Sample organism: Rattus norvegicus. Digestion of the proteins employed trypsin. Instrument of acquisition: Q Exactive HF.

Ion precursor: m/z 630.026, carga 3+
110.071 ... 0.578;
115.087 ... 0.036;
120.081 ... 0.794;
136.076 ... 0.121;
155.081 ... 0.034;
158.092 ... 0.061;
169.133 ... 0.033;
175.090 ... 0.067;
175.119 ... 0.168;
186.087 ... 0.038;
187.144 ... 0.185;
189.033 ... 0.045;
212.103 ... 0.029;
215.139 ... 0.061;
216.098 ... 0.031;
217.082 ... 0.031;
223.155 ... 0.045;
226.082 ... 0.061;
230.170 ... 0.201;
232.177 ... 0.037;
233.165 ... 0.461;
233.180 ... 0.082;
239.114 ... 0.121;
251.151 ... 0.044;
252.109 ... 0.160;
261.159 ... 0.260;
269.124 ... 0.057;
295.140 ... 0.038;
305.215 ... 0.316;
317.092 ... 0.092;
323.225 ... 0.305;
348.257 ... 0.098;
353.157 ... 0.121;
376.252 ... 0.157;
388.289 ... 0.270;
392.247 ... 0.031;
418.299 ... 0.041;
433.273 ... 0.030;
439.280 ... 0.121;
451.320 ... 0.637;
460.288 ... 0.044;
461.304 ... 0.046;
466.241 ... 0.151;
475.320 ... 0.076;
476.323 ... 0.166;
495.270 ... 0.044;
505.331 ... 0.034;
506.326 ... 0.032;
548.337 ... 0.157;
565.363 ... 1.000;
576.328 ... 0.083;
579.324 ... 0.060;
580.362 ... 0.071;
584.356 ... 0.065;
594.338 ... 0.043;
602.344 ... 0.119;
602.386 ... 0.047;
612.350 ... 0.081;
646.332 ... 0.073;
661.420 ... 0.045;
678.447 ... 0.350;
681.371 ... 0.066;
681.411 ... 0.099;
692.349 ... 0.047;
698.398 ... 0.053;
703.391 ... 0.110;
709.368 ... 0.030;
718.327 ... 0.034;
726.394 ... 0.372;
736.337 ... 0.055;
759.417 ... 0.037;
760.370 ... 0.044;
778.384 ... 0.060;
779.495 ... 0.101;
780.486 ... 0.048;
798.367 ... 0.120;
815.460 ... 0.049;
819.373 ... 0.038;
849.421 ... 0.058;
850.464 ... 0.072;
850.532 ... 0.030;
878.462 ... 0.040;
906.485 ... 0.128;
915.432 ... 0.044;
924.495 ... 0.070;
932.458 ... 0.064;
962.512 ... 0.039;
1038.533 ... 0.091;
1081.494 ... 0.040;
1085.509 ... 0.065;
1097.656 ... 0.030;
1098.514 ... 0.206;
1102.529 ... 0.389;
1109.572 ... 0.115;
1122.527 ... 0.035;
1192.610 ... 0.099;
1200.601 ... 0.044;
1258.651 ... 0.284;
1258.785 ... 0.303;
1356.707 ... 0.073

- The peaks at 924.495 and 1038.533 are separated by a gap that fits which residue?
  Taking the difference yields 114.038, in agreement with asparagine (N), residue mass 114.043.

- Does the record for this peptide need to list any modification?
  Yes, it bears a TMTpro tag on K14.

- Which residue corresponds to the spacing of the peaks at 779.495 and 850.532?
  The distance between the peaks is 71.037, which fits the residue mass of alanine (A), 71.037.

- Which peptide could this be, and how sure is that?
  #1 FLITHNPTNATLNK(+304.21) | 99%

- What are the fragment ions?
  110.071 immonium H, 120.081 immonium F, 158.092 NA-CO internal, 186.087 NA internal, 187.144 IT-CO internal, 212.103 NP internal, 215.139 IT internal, 216.098 TN internal, 233.165 a2, 239.114 TH internal, 252.109 HN internal, 261.159 b2, 305.215 cleaved tag, 353.157 THN internal, 451.320 y1, 466.241 ITHN internal, 548.337 y2-NH3, 565.363 y2, 584.356 a5, 594.338 b5-H2O, 612.350 b5, 661.420 y3-NH3, 678.447 y3, 698.398 a6, 709.368 b6-NH3, 726.394 b6, 779.495 y4, 850.532 y5, 906.485 b8-H2O, 924.495 b8, 1038.533 b9, 1109.572 b10, 1192.610 b11-H2O

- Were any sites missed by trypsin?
  Zero missed sites.

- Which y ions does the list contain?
  y1, y2, y3, y4 and y5.